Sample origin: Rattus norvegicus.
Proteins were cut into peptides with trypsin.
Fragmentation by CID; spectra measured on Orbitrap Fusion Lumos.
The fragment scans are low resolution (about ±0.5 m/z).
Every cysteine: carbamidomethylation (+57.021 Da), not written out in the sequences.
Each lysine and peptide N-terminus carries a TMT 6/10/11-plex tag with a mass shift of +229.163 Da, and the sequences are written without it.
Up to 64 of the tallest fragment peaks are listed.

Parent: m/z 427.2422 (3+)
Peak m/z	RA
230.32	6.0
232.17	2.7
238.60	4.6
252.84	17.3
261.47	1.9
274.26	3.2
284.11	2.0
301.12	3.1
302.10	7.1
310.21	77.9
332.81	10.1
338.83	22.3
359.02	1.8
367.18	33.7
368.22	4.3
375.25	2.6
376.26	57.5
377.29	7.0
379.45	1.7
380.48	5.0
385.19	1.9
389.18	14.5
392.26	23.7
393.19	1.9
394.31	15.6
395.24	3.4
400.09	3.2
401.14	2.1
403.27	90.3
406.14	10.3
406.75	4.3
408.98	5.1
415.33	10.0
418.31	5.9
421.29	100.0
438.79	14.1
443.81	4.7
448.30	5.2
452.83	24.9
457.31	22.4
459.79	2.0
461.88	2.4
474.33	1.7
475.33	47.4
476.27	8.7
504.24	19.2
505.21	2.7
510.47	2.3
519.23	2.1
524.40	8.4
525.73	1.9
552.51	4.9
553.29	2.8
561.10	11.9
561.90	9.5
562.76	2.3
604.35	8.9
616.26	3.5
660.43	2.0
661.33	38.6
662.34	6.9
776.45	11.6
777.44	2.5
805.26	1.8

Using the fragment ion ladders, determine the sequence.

The precursor's neutral mass is 1278.705 Da, given m/z 427.2422 and charge 3+.

The y ladder begins at 19.018 (water plus a proton) and is read from the C-terminus:
y1 376.26: +357.24 = K(+229.16)
y2 475.33: +99.07 = V
y3 604.35: +129.02 = E
y4 661.33: +56.98 = G
y5 776.45: +115.12 = D
From the last y ion up to MH+: 503.26 = maybe C(+57.02) + N, or H + H, after taking off the terminal +229.16; order not shown

b series | from N-terminus | start H+ (1.007):
b1 367.18: +366.17 = H with the terminal +229.16
b2 504.24: +137.06 = H
b? 805.26: +301.02 = maybe D + W; order not shown
Subtracting water and the last b ion from MH+: 456.44 = maybe K(+229.16) + V; order not shown

Sequence matched: HHDGEVK (theoretical mass 1278.709 Da).

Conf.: 0.99
Fragment matches:
y1: 376.26
y2: 475.33
y3: 604.35
y4: 661.33
y5: 776.45
y5(2+): 389.18
b1: 367.18
b2: 504.24
b2(2+): 252.84
b3(2+): 310.21
b4(2+): 338.83
b5: 805.26
b5(2+): 403.27
b6(2+): 452.83
b5-H2O(2+): 394.31
y6(2+) or y2-H2O: 457.31
p-H2O(3+): 421.29
b1+i: 368.22
y1+i: 377.29
b2+i: 505.21
y4+i: 662.34
y5+i: 777.44